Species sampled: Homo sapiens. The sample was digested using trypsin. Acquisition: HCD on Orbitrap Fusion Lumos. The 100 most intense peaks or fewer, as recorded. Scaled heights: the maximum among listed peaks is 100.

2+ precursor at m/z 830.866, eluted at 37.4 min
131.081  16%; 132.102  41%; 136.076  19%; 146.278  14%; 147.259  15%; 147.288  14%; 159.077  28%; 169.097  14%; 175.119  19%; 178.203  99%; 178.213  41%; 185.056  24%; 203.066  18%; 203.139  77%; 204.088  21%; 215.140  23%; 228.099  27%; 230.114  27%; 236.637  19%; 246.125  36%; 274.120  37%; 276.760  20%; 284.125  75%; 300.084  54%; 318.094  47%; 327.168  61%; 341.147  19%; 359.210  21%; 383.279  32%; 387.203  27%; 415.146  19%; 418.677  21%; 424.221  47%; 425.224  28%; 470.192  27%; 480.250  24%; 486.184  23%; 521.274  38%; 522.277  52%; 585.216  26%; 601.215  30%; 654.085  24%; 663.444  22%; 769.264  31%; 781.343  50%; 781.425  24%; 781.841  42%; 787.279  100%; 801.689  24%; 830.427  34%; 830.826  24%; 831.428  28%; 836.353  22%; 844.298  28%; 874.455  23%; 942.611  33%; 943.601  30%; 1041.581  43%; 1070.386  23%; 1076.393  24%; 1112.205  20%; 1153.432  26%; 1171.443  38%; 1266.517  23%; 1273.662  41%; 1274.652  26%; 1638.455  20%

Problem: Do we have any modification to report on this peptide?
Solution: No, none.

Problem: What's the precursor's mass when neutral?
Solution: 1659.717 Da = 2 × (m/z − 1.00728).

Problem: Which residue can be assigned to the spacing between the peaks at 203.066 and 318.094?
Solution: A difference of 115.028 is observed; it matches aspartate (D), residue mass 115.027.

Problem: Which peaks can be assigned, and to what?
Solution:
132.102 → y1
185.056 → b2-H2O
203.066 → b2
203.139 → y2
284.125 → internal-DPA
300.084 → b3-H2O
318.094 → b3
341.147 → internal-PADG
415.146 → b4
470.192 → internal-PADGE
486.184 → b5
601.215 → b6
769.264 → b8-H2O
787.279 → b8
844.298 → b9
874.455 → y9
1070.386 → b11
1153.432 → b12-H2O
1171.443 → b12
1266.517 → b13-H2O

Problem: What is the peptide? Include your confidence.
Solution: DSDPADGEGPETLSSAL
Match confidence: 99%

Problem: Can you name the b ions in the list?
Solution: b2, b3, b4, b5, b6, b8, b9, b11 and b12.